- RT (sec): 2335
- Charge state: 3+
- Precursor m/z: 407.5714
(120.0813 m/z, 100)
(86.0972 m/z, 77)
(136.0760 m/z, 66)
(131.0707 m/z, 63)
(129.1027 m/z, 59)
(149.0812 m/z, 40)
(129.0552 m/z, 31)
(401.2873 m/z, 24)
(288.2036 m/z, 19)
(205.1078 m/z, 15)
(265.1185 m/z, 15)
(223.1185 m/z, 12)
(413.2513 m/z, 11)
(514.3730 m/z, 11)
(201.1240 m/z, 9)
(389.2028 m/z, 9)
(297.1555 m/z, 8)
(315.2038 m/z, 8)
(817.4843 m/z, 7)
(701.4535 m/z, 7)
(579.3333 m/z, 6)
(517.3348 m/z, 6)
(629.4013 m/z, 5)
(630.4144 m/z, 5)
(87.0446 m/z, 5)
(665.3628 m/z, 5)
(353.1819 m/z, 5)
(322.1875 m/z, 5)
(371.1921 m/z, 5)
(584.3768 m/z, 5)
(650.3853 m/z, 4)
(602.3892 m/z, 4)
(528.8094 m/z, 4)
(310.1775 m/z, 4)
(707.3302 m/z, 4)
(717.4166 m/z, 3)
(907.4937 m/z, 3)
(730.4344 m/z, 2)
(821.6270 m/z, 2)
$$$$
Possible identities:
1) FQKSTDLLIR, 99%
Mods: none
Molecular formula: C55H93N15O16
Mass error: -0.1 ppm
Protein's organism: Plasmodium falciparum
Precursor neutral mass: 1219.692 Da
Stretches of unproven order: F1-K3, S4-T5, I9-R10
Fragment ions: y2 at 288.2036, y3 at 401.2873, y4 at 514.3730, y5 at 629.4013, y5^2 at 315.2038, y7 at 817.4843, b6 at 707.3302, y9-NH3^2 at 528.8094, immonium L/I at 86.0972, immonium F at 120.0813

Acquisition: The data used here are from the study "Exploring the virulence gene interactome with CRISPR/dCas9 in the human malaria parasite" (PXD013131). The sample is from Plasmodium falciparum 3D7. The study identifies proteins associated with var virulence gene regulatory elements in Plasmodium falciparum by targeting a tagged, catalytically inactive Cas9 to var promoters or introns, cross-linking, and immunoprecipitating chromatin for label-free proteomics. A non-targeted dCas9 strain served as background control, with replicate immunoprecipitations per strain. Experimental condition: strain: 3D7. The peptides come from proteins digested with trypsin. How were the spectra acquired? On Q Exactive HF-X, using HCD.